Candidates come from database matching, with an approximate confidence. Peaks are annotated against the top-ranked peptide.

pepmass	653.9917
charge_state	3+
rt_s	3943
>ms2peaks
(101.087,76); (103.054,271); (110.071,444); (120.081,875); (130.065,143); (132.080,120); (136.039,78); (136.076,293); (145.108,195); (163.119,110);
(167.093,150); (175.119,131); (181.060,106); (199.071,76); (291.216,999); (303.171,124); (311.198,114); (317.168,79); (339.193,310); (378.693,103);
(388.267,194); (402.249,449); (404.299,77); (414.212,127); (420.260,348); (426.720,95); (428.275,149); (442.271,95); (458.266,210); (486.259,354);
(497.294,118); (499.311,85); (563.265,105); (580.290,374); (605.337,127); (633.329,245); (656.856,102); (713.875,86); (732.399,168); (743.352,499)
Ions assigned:
110.071	imm H
120.081	imm F
136.076	imm Y
291.216	y1
311.198	a2
317.168	b4²⁺
339.193	b2
402.249	y2-H2O
420.260	y2
458.266	a3
486.259	b3
563.265	y3-NH3
580.290	y3
605.337	a4
633.329	b4
732.399	b5
743.352	y4
Sequence: [iTRAQ4plex]-GHFFVEDQIYC[Carbamidomethyl]EK[iTRAQ4plex]
Est. probability: 0.99
Mods: an iTRAQ 4-plex tag on the N-terminus, carbamidomethylation on C11 and an iTRAQ 4-plex tag on K13; Precursor error: +4.7 ppm; Cleavages seen: 8 of 12; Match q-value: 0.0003; From protein: PDZ and LIM domain protein 1 (PDLIM1, O00151); Residues: 297-309; Species: Homo sapiens; Neutral mass: 1958.953 Da

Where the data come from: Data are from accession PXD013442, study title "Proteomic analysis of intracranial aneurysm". The sample was prepared from Homo sapiens. The sample: material: brain vessel tissue; groups in itraq mix: control and three intracranial aneurysm subgroups (pooled). Enzyme used for proteolysis: trypsin. Fragmentation: HCD; instrument: LTQ Orbitrap.